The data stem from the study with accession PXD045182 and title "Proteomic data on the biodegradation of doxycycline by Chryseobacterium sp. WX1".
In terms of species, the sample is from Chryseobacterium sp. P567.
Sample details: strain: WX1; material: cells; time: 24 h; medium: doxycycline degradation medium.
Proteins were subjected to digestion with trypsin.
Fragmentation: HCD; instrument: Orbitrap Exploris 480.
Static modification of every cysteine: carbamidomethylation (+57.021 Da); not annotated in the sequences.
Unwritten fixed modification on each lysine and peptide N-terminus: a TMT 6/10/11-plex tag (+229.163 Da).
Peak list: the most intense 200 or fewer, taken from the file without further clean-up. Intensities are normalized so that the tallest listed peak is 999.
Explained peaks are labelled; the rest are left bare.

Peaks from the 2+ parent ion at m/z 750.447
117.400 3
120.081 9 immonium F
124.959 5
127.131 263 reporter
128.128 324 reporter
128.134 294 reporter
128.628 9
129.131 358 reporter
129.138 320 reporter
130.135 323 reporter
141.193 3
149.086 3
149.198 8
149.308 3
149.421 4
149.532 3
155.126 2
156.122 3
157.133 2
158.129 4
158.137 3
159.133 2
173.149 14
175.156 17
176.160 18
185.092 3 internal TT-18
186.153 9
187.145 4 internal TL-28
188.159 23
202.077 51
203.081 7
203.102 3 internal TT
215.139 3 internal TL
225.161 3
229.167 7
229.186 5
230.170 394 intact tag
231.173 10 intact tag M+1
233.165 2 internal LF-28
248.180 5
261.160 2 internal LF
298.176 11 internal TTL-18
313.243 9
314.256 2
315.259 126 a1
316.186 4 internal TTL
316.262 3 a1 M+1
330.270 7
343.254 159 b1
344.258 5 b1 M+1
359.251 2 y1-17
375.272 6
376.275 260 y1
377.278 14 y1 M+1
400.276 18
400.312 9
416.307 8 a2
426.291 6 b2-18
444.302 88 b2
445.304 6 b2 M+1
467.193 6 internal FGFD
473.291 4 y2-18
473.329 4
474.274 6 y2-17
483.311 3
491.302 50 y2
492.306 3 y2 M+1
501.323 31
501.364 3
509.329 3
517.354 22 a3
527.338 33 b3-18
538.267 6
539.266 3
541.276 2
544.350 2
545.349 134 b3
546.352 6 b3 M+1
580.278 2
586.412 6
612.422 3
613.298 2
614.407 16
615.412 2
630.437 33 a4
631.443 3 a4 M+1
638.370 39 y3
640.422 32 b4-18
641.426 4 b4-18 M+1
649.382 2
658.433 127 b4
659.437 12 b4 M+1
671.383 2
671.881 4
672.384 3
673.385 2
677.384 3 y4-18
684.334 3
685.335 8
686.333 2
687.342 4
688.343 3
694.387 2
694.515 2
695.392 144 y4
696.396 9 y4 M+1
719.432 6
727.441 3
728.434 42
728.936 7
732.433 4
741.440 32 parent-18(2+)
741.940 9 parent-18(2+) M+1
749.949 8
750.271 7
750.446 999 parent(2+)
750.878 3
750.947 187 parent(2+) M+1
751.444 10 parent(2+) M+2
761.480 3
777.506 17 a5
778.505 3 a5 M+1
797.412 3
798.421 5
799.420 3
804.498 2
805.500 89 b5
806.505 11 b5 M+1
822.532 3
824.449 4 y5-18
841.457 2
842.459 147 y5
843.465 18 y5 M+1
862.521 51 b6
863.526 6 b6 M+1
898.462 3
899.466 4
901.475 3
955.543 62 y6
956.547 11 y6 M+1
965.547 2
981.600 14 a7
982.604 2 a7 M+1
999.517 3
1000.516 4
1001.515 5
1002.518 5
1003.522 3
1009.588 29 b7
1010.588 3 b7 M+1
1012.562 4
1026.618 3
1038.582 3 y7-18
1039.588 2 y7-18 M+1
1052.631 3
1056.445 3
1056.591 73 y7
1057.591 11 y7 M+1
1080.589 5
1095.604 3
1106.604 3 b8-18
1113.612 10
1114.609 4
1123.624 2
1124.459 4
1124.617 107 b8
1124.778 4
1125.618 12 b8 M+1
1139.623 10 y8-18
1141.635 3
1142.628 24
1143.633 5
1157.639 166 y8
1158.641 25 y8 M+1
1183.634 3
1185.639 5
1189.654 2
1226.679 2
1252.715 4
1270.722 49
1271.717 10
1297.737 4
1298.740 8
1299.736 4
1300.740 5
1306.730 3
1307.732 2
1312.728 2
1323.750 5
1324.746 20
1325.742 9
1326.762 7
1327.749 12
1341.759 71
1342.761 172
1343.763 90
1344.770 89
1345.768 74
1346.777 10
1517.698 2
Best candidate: ITTLFGFDK
Confidence: very strong
PTMs: only the fixed ones | Chemical formula: C66[13C]8H116N12[15N]2O18 | Calculated mass: 1498.8801 Da | Intensity explained: 82% | Precursor neutral mass: 1498.879 Da